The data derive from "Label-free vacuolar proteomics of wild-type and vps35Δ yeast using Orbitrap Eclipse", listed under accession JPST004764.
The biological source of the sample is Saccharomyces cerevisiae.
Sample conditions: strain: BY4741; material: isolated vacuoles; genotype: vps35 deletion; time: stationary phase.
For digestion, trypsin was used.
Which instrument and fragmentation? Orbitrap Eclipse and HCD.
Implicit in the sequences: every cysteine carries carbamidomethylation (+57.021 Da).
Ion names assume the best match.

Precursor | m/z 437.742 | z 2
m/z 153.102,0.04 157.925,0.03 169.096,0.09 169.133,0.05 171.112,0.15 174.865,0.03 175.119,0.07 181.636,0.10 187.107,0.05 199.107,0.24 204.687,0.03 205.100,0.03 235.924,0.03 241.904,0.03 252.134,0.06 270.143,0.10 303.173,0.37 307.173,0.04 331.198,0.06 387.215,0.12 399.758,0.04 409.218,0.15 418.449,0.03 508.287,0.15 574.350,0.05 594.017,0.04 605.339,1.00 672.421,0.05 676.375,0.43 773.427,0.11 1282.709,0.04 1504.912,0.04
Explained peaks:
  605.339 y5
  676.375 y6
  303.173 y5++
  199.107 b2
  508.287 y4
  409.218 y3
  171.112 a2
  387.215 y7++
  773.427 y7
  270.143 b3
  169.096 PA internal
  175.119 y1
  252.134 b3-H2O
Match: TPAPVAYR (99%)
Elemental formula: C40H63N11O11 | Intensity explained: 79% | Protein: SAGA complex/transcription factor TFIID complex subunit TAF12 (TAF12, Q03761) | Position in protein: 372-379 | Protein's organism: Saccharomyces cerevisiae | Precursor neutral mass: 873.469 Da | Order taken from the database: A6-Y7